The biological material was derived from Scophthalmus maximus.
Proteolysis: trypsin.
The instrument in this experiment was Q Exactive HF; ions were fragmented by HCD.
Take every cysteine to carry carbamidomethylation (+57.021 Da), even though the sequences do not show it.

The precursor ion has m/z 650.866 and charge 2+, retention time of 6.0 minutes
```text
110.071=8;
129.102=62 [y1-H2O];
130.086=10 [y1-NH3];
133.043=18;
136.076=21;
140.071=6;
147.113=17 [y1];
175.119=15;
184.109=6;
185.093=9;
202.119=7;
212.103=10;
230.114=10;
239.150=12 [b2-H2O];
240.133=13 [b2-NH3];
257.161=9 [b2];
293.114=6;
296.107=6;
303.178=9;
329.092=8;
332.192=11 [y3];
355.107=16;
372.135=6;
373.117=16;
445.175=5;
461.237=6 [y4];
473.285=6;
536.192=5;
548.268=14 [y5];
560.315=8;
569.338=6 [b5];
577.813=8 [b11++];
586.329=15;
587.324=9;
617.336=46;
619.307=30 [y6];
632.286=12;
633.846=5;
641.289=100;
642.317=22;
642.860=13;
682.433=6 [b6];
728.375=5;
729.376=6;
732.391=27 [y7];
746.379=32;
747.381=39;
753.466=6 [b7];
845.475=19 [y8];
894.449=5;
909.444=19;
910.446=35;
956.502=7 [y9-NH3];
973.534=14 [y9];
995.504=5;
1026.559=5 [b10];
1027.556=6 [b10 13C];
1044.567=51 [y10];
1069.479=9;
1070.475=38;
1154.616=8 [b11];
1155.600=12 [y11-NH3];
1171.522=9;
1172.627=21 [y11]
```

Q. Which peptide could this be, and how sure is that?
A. KQAQILASEGQK
Match probability: 99%
Probably mixed in: QTCYEGSAVQR, charge 2, m/z 649.79; its peaks: y1 175.119, b2 230.114, y2 303.178, y4 473.285, y5 560.315, y6 617.336, y7 746.379, y8 909.444, y9 1069.479